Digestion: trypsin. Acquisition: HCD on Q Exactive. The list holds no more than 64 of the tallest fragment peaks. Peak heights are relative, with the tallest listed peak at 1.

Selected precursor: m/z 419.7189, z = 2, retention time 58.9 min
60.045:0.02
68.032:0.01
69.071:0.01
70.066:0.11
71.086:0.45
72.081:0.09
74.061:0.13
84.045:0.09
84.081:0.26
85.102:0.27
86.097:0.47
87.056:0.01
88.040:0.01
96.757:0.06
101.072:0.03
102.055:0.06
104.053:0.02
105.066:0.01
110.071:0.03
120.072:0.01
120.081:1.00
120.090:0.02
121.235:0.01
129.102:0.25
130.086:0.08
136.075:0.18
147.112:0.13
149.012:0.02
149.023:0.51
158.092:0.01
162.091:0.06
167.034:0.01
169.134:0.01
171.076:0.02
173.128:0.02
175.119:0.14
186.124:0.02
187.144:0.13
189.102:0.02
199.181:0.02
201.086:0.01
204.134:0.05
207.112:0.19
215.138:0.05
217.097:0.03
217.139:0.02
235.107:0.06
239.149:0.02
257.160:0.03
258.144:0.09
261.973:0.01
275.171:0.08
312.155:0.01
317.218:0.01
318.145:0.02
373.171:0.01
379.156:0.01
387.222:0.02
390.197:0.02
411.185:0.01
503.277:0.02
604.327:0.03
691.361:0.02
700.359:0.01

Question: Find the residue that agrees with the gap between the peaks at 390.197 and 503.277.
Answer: Observed 113.080, residue mass 113.084, matched to leucine or isoleucine (L/I).

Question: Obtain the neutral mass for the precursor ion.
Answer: Mass (neutral) 837.423 Da, computed as (m/z − 1.00728) × 2.

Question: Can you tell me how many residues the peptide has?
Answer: A total of 7 residues.

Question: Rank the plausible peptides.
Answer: FSTLDQK (secure, 99%)

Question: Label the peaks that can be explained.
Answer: 147.112 (y1 +K); 275.171 (y2 +Q); 390.197 (y3 +D); 503.277 (y4 +L); 604.327 (y5 +T); 691.361 (y6 +S); 235.107 (b2 +FS); 129.102 (y1-H2O); 130.086 (y1-NH3); 257.160 (y2-H2O); 258.144 (y2-NH3); 373.171 (y3-NH3); 217.097 (b2-H2O); 318.145 (b3-H2O); 207.112 (a2); 60.045 (imm(S)); 74.061 (imm(T)); 84.045 (imm(Q-NH3)); 84.081 (imm(K-NH3)); 86.097 (imm(L/I)); 88.040 (imm(D)); 101.072 (imm(Q)); 120.081 (imm(F))